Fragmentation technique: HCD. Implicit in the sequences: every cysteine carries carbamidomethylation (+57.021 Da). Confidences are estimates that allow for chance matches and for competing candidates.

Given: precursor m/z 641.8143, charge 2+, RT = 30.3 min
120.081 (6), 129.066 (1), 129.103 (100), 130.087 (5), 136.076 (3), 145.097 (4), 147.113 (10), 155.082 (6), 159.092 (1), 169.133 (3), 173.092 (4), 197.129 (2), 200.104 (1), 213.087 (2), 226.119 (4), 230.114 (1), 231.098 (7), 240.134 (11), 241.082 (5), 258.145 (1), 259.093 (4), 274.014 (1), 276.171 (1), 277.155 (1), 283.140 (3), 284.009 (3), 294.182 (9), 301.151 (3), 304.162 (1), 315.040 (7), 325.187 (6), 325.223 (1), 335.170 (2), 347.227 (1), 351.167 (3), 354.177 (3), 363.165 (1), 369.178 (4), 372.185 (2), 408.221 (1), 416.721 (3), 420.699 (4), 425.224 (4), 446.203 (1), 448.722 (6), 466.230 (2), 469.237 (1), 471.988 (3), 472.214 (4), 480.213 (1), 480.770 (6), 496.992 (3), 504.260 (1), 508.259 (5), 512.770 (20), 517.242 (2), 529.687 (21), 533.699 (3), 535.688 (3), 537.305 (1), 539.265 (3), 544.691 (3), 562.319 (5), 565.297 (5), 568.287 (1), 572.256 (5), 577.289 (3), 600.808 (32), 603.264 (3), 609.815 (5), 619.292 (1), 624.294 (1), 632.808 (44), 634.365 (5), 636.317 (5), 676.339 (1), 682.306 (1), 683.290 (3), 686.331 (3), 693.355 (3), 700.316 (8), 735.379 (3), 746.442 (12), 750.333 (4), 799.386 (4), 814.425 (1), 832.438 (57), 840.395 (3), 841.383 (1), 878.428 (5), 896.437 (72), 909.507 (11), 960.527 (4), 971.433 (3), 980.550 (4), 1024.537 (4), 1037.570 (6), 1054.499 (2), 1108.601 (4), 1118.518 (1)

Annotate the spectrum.
ion	m/z
y1 +K	147.113
y2 +F	294.182
y3 +M	425.224
y4 +M[+15.9949]	572.256
y5 +Q	700.316
y6 +V	799.386
y7 +P	896.437
y7++	448.722
y8 +K	1024.537
y8++	512.770
y9++ +E	577.289
b2 +EE	259.093
y1-H2O	129.103
y1-NH3	130.087
y2-H2O	276.171
y2-NH3	277.155
y4-CH4SO	508.259
y5-CH4SO	636.317
y5-NH3	683.290
y7-CH4SO	832.438
y7-CH4SO++	416.721
y8-CH4SO++	480.770
y8-NH3++	504.260
y9-H2O++	568.287
b2-H2O	241.082
b3-H2O	369.178
b4-H2O	466.230
b5-H2O	565.297
b6-H2O	693.355
b7-H2O	840.395
b7-NH3	841.383
b7-H2O++	420.699
b8-H2O	971.433
a2	231.098
precursor-CH4SO++	609.815
precursor-H2O++	632.808
internal PVQ	325.187
internal KPV	325.223
internal PVQM[+15.9949]M	603.264
internal PVQM[+15.9949]MF	750.333
immonium F	120.081

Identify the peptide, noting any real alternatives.
EEKPVQM[+15.9949]MFK
Probability correct: 99%